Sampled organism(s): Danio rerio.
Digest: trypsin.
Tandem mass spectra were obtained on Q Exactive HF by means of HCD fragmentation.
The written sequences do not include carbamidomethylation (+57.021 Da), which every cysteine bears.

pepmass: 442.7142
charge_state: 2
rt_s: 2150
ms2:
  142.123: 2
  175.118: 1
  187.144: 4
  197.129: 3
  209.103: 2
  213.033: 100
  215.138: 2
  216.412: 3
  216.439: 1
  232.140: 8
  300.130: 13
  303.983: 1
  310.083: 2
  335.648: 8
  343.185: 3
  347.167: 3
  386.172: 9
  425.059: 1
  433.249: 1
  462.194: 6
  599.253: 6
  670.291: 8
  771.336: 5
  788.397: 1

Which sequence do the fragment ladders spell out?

Converting the precursor at m/z 442.7142 (2+) to neutral mass gives 883.414 Da.

y series from the C-terminal end, starting value H2O + H+ (19.018):
y1 175.118: +156.100 = R
y2 232.140: +57.022 = G
y3 347.167: +115.027 = D
y4 462.194: +115.027 = D
y5 599.253: +137.059 = H
y6 670.291: +71.038 = A
y7 771.336: +101.045 = T
MH+ exceeds the last y ion by 113.09, corresponding to L/I

matched_peptide = ITAHDDGR; calculated_mass = 883.415 Da. Note that the steps do not separate L from I.

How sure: 0.99
Annotated peaks:
300.13 → y5++
386.17 → y7++
670.29 → y6+
335.65 → y6++
232.14 → y2+
599.25 → y5+
462.19 → y4+
771.34 → y7+
187.14 → a2+
347.17 → y3+
197.13 → b2-H2O+
215.14 → b2+
175.12 → y1+